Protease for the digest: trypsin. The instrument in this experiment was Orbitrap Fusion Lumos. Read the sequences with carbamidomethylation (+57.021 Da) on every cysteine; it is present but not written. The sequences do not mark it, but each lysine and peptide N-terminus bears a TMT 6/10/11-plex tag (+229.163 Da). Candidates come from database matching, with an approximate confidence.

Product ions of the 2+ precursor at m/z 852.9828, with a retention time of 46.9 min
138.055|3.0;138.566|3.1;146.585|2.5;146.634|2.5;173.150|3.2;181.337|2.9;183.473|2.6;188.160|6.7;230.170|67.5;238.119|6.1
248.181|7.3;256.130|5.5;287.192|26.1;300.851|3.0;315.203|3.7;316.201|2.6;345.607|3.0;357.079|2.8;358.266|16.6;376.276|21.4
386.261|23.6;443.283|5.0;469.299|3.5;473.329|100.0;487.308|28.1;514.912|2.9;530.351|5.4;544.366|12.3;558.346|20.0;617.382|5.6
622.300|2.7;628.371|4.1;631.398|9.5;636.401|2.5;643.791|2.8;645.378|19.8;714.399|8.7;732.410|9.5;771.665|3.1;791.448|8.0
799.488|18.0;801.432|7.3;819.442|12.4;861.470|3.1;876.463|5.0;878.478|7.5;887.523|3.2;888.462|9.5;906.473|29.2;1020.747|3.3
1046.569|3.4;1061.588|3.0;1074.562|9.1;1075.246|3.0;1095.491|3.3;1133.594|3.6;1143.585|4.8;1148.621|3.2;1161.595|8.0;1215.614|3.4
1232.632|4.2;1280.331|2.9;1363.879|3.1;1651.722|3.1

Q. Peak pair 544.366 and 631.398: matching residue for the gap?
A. The difference is 87.032, which corresponds to serine (S), residue mass 87.032.

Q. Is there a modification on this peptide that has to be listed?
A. No, none to report.

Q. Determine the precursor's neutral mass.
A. Result 1703.951 Da; calc: (m/z − 1.00728) × 2.

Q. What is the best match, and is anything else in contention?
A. GVTASSSSPASAPK (confidence 99%)

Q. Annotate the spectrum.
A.
* 230.170 = intact tag
* 238.119 = SPA-H2O internal
* 256.130 = SPA internal
* 287.192 = b1
* 358.266 = a2
* 376.276 = y1
* 386.261 = b2
* 469.299 = b3-H2O
* 473.329 = y2
* 487.308 = b3
* 530.351 = a4
* 544.366 = y3
* 558.346 = b4
* 617.382 = a5
* 631.398 = y4
* 645.378 = b5
* 714.399 = b6-H2O
* 732.410 = b6
* 791.448 = a7
* 799.488 = y6
* 801.432 = b7-H2O
* 819.442 = b7
* 878.478 = a8
* 888.462 = b8-H2O
* 906.473 = b8
* 1046.569 = a10
* 1074.562 = b10
* 1133.594 = a11
* 1143.585 = b11-H2O
* 1161.595 = b11
* 1232.632 = b12